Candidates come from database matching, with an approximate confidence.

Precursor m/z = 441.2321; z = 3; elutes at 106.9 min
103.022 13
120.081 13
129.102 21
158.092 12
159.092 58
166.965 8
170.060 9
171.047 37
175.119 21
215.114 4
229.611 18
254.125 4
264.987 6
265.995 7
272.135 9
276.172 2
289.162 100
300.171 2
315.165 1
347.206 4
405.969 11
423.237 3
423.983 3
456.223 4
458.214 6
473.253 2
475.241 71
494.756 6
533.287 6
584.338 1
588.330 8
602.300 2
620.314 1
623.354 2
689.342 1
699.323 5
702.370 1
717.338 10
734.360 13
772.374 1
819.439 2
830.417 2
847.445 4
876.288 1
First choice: KFAWSNLWGGR
How sure: 99%
Mods: none | Formula: C63H88N18O14 | Calculated monoisotopic mass: 1320.6727 Da | Share of listed intensity explained: 71% | Bond coverage: 8 of 10 | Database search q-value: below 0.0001 | Protein: Cytochrome b-c1 complex subunit 7 (CELE_T02H6.11, Q9N5E4) | Protein positions: 24-34 | Taxon: Caenorhabditis elegans | Measured neutral mass: 1320.674 Da | Residues whose order the peaks leave open: K1-F2
Explained peaks: {"175.119": "y1 +R", "289.162": "y3 +GG", "475.241": "y4 +W", "588.330": "y5 +L", "702.370": "y6 +N", "276.172": "b2 +KF", "347.206": "b3 +A", "533.287": "b4 +W", "620.314": "b5 +S", "734.360": "b6 +N", "847.445": "b7 +L", "158.092": "y1-17", "215.114": "y2-17", "272.135": "y3-17", "458.214": "y4-17", "229.611": "y4-17^2+", "772.374": "y7-17", "602.300": "b5-18", "717.338": "b6-17", "830.417": "b7-17", "300.171": "int LW", "315.165": "int SNL", "120.081": "imm F", "159.092": "imm W"}

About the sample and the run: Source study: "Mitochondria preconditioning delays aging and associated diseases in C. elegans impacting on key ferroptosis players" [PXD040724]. The origin of the sample is Caenorhabditis elegans. Experimental condition: material: whole worms; extract: tryptic digest of worm lysate. The protease here was trypsin. Mass spectrometer: Q Exactive.